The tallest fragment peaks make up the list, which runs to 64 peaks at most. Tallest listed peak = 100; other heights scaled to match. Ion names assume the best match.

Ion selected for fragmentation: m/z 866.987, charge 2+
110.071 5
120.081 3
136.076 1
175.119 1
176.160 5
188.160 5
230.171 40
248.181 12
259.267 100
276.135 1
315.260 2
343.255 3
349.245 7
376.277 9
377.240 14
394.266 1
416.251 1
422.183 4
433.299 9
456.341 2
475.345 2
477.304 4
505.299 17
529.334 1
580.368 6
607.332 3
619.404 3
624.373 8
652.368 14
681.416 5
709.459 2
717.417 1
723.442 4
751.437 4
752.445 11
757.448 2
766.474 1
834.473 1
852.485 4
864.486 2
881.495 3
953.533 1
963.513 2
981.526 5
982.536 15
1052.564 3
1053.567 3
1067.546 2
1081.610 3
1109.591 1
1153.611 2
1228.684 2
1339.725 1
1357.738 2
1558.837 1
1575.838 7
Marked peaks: imm F (120.081), intact tag (230.171), QF internal (276.135), a1 (349.245), y1 (376.277), b1 (377.240), y2 (433.299), a2 (477.304), b2 (505.299), y3 (580.368), a3 (624.373), b3 (652.368), y4 (681.416), a4 (723.442), b4 (751.437), y5 (752.445), b5-18 (834.473), b5 (852.485), y6 (881.495), a6 (953.533), b6-18 (963.513), b6 (981.526), y7 (982.536), b7 (1052.564), b7+i (1053.567), y8 (1081.610), b8 (1153.611), y9 (1228.684), y10-17 (1339.725)
Top candidate: (tmt)-FQFVTEATFGK(tmt)
Probability correct: 99%
Mods: a TMT 6/10/11-plex tag on the N-terminus and a TMT 6/10/11-plex tag on K11; Monoisotopic mass: 1731.9602 Da; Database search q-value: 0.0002; Taxon: Bacillus subtilis; Measured neutral mass: 1731.959 Da

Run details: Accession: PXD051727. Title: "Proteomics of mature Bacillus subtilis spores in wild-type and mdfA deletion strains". The biological source of the sample is Bacillus subtilis PY79. The protease used was trypsin. Data acquired on Orbitrap Fusion.